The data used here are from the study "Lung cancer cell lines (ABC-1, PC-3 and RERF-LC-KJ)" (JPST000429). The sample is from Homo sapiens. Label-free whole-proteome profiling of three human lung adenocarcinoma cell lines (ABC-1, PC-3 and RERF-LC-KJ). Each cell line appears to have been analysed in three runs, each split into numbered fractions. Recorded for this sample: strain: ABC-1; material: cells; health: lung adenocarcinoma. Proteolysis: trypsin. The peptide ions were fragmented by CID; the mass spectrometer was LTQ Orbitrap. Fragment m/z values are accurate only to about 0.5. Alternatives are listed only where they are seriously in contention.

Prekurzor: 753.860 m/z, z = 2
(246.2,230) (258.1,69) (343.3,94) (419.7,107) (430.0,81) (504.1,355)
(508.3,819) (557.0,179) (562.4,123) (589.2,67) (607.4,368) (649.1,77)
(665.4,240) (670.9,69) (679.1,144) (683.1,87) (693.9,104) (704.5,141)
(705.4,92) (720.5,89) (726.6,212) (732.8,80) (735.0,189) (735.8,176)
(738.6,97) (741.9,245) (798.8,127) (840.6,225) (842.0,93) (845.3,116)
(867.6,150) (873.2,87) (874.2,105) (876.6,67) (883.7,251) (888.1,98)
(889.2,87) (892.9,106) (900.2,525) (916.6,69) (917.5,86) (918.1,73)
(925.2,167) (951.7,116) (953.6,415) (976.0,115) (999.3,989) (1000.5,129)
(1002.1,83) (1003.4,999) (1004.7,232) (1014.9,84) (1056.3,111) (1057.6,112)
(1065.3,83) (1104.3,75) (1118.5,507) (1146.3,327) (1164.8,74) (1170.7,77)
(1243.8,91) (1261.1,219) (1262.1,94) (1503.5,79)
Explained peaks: y8 = 1003.4, b9 = 999.3, y4 = 508.3, b8 = 900.2, y9 = 1118.5, y5 = 607.4, b5 = 504.1, b10 = 1146.3, y2 = 246.2, b9 13C = 1000.5, y6 = 720.5, b3 = 258.1, y5-H2O = 589.2
Candidate peptides:
1. AADMDPWLVFDAR - very strong
Mods: none; Formula: C68H99N17O20S; Calculated mass: 1505.6973 Da; Matched intensity: 46%; Peptide ends: one end was not made by the enzyme